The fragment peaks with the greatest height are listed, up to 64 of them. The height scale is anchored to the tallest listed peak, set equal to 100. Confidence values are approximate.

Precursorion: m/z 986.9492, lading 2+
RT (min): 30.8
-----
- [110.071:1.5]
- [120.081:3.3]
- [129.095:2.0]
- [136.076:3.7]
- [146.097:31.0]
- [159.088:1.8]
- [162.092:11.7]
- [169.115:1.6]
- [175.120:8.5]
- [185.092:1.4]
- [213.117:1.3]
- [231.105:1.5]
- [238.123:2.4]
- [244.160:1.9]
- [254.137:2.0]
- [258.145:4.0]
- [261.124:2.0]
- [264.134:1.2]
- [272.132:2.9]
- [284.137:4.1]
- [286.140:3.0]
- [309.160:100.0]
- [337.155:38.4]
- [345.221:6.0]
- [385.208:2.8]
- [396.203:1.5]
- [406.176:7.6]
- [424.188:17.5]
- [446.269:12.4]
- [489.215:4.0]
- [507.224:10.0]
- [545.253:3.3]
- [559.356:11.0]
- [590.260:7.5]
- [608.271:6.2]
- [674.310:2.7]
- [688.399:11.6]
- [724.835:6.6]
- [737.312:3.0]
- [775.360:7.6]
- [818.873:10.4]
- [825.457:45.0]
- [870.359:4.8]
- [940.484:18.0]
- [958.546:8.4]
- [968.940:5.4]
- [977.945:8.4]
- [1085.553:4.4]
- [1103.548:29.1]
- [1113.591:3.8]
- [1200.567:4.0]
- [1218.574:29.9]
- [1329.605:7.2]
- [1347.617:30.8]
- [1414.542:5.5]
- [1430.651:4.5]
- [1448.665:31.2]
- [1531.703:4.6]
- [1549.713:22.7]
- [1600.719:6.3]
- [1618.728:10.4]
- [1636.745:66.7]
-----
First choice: [Delta:H(2)C(2)]-YFSTTEDYDHEITGLR (confidence 65%); else another sequence or form (confidence 35%)
Peak annotations:
110.071,Imm-H
120.081,Imm-F
136.076,Imm-Y
162.092,a1+
175.120,y1+
309.160,a2+
337.155,b2+
345.221,y3+
406.176,b3-H2O+
424.188,b3+
446.269,y4+
507.224,b4-H2O+
559.356,y5+
608.271,b5-H2O+
674.310,y11++
688.399,y6+
724.835,y12++
737.312,b6-H2O+
775.360,y13++
818.873,y14++
825.457,y7+
870.359,b7+
940.484,y8+
977.945,parent-H2O++
1103.548,y9+
1200.567,y10-H2O+
1218.574,y10+
1329.605,y11-H2O+
1347.617,y11+
1414.542,b11+
1430.651,y12-H2O+
1448.665,y12+
1531.703,y13-H2O+
1549.713,y13+
1618.728,y14-H2O+
1636.745,y14+

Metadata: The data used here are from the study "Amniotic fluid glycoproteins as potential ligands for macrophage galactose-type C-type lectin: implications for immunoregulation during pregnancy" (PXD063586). Source species: Homo sapiens. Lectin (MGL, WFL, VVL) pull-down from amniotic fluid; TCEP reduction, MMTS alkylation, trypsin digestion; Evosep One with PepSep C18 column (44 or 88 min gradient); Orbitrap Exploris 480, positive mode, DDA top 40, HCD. The sample: material: amniotic fluid. Cleavage enzyme: trypsin. The peptides were measured on Orbitrap Exploris 480.